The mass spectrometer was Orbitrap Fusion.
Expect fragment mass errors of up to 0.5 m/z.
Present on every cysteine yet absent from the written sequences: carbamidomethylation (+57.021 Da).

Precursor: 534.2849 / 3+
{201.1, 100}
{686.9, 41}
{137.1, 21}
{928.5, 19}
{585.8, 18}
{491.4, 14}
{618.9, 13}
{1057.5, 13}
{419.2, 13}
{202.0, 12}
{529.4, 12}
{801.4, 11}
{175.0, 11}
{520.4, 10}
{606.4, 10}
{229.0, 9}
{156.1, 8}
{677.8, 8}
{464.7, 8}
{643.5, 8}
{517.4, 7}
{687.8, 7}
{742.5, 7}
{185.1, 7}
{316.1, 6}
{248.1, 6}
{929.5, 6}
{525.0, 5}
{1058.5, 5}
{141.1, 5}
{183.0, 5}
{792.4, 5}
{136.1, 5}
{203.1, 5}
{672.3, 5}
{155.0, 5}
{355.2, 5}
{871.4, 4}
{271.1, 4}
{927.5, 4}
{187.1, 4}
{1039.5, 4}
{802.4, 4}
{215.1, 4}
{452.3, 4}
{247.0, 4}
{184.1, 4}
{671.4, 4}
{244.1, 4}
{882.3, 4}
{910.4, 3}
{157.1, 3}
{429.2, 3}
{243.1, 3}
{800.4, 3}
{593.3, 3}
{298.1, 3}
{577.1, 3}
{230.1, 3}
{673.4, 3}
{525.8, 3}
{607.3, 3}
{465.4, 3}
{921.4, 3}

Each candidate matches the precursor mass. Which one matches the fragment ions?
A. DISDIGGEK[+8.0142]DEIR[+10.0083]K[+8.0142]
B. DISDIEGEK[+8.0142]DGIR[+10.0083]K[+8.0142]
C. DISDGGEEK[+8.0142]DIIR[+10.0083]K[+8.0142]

Answer: B, DISDIEGEK[+8.0142]DGIR[+10.0083]K[+8.0142]. Matched fragment ions of the b and y series: 8 for A, 15 for B and 8 for C.

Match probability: 99%
Ion assignments: 137.1 (y1-H2O), 155.0 (y1), 201.1 (a2), 229.0 (b2), 298.1 (b3-H2O), 316.1 (b3), 464.7 (y8++), 491.4 (y4), 520.4 (y9-H2O++), 529.4 (y9++), 585.8 (y10++), 606.4 (y5), 607.3 (y5 isotope), 643.5 (y11++), 677.8 (y12-H2O++), 686.9 (y12++), 742.5 (y6), 871.4 (y7), 928.5 (y8), 929.5 (y8 isotope), 1039.5 (y9-H2O), 1057.5 (y9), 1058.5 (y9 isotope)